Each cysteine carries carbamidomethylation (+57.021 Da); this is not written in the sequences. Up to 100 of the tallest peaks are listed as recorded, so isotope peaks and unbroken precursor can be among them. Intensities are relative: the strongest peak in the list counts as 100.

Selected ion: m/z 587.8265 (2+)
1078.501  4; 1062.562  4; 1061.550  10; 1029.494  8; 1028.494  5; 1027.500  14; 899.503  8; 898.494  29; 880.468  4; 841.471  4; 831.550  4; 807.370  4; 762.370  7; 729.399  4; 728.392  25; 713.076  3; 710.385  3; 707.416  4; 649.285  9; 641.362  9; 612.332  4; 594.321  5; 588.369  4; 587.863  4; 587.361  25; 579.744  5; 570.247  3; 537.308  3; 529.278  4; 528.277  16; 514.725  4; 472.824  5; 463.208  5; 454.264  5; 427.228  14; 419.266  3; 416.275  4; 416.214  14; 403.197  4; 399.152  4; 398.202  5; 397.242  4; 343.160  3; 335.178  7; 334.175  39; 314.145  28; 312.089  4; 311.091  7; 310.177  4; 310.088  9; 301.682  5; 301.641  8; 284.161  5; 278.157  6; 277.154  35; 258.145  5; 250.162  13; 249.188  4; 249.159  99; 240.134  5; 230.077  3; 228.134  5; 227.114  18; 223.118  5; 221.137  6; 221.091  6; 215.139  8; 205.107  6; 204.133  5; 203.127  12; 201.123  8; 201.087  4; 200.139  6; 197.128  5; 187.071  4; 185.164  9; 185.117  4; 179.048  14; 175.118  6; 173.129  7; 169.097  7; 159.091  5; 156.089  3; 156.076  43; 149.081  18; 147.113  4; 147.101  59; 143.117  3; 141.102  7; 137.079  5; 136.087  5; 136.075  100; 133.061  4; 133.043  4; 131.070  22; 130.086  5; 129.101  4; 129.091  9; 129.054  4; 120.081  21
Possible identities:
- IYGLSLTLSAH (confident)
PTMs: none
Mass error: -0.8 ppm
Intensity explained: 53%
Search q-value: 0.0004
Protein: Mucin-2 (Fcgbpl1, E9PVG8)
Position in protein: 1715-1725
Residues whose order the peaks leave open: none
Marked peaks: 136.075 [Imm-Y] | 137.079 [Imm-Y isotope] | 156.076 [y1+] | 173.129 [internal-LS-CO] | 197.128 [internal-LT-H2O] | 201.123 [internal-LS] | 215.139 [internal-LT] | 221.091 [internal-YG] | 227.114 [y2+] | 240.134 [internal-GLS-H2O] | 249.159 [a2+] | 250.162 [a2+ isotope] | 258.145 [internal-GLS] | 277.154 [b2+] | 278.157 [b2+ isotope] | 314.145 [y3+] | 334.175 [b3+] | 335.178 [b3+ isotope] | 427.228 [y4+] | 528.277 [y5+] | 529.278 [y5+ isotope] | 641.362 [y6+] | 710.385 [y7-H2O+] | 728.392 [y7+] | 729.399 [y7+ isotope] | 841.471 [y8+] | 898.494 [y9+] | 899.503 [y9+ isotope] | 1061.550 [y10+] | 1062.562 [y10+ isotope]

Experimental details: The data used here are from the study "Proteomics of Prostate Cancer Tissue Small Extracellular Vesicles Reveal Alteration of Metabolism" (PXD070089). The sample was sourced from Mus musculus. Sample conditions: material: prostate tissue small extracellular vesicles; extract: ultracentrifugation with iodixanol density cushion. Cleaved with trypsin. The spectra come from Q Exactive HF, and fragmentation was by HCD.